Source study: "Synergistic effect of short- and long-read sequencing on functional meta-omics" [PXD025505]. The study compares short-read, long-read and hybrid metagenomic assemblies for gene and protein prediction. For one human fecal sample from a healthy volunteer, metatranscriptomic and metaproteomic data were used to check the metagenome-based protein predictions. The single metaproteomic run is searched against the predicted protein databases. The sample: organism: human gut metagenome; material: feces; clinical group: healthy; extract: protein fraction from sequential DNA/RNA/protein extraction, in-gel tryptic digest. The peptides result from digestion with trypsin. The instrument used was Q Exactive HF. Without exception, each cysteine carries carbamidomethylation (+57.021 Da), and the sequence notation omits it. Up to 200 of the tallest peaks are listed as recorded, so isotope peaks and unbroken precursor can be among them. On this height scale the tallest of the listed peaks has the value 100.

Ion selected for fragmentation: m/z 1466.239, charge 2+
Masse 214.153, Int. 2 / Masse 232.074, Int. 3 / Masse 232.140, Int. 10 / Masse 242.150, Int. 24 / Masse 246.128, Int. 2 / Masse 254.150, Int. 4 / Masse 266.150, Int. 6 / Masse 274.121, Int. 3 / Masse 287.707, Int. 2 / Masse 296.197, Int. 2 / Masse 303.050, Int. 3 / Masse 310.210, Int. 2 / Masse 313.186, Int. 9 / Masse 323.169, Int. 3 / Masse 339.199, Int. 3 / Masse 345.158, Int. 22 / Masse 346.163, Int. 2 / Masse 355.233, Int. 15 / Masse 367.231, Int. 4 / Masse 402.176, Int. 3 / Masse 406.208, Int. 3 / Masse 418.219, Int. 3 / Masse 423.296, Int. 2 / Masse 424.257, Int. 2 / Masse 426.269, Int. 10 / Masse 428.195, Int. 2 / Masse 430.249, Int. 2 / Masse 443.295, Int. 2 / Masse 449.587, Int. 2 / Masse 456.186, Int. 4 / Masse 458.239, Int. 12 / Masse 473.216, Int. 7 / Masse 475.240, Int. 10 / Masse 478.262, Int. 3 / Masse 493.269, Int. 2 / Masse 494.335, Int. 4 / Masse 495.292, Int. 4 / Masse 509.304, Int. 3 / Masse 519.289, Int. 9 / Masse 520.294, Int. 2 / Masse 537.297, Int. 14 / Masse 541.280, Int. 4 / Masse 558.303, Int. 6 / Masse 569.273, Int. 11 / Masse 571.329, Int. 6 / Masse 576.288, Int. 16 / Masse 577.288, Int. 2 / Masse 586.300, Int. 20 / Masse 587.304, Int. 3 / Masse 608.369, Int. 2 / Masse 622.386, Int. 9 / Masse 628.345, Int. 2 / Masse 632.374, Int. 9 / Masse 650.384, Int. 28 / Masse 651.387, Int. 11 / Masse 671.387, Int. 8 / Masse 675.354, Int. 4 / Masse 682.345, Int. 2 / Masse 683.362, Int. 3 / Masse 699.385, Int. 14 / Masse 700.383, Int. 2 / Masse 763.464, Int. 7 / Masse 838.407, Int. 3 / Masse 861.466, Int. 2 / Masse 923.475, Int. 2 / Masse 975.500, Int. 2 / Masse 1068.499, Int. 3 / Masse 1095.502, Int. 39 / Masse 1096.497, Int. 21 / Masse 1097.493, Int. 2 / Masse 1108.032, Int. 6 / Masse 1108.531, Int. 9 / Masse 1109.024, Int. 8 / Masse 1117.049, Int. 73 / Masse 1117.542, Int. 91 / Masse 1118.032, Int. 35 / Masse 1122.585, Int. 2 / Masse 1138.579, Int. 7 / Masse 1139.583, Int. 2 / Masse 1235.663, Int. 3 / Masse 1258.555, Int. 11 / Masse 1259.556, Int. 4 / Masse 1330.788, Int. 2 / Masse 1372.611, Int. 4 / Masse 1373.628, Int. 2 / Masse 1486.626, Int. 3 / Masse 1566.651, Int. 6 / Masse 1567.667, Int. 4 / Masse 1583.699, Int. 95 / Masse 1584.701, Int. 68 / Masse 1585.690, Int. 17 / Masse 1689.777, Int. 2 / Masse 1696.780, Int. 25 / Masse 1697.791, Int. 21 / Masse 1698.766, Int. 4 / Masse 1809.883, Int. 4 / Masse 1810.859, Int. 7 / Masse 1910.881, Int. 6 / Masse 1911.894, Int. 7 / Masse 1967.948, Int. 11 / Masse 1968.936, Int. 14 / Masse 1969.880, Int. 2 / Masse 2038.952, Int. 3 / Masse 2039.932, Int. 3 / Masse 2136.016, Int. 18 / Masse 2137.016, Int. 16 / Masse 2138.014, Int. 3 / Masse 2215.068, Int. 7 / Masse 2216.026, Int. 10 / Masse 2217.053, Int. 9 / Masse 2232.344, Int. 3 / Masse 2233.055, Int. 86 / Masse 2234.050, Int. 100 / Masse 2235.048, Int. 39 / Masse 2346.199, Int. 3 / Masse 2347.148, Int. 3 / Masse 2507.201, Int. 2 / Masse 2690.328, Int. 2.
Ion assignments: y2 (232.140), y3 (418.219), y4 (475.240), y5 (576.288), y6 (675.354), y7 (838.407), y9 (1095.502), y10 (1258.555), y11 (1372.611), y12 (1486.626), y13 (1583.699), y14 (1696.780), y15 (1809.883), y16 (1910.881), y17 (1967.948), y18 (2038.952), y19 (2136.016), y19++ (1068.499), y20 (2233.055), y20++ (1117.049), y21 (2346.199), y24 (2690.328), b2 (242.150), b3 (355.233), b4 (426.269), b5 (586.300), b6 (699.385), b11 (1122.585), b12 (1235.663), y13-NH3 (1566.651), y20-H2O (2215.068), y20-NH3 (2216.026), y20-H2O++ (1108.032), y20-NH3++ (1108.531), b5-NH3 (569.273), b6-NH3 (682.345), a2 (214.153), a5 (558.303), a6 (671.387), internal-AC (232.074), internal-CL-CO (246.128), internal-PPA (266.150), internal-CL (274.121), internal-QLA (313.186), internal-PPAG (323.169), internal-LAC (345.158), internal-TGWG (402.176), internal-LACL (458.239), internal-QLAC (473.216), internal-PPAGTI (537.297), internal-LAC isotope (346.163), y5 isotope (577.288), b5 isotope (587.304), b6 isotope (700.383), y9 isotope (1096.497), y9 2nd isotope (1097.493), y20-NH3++ isotope (1109.024), y20++ isotope (1117.542), y10 isotope (1259.556), y13-NH3 isotope (1567.667), y13 isotope (1584.701), y14 isotope (1697.791), y16 isotope (1911.894), y17 isotope (1968.936), y19 isotope (2137.016), y19 2nd isotope (2138.014), y20 isotope (2234.050), y20 2nd isotope (2235.048)
Putative peptide: IQLACLPPAGTILPNNYPCYVTGWGR - firm
Chemical formula: C133H203N35O36S2; Share of listed intensity explained: 81%; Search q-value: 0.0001; Stretches of unproven order: I1-Q2, P18-C19, G25-R26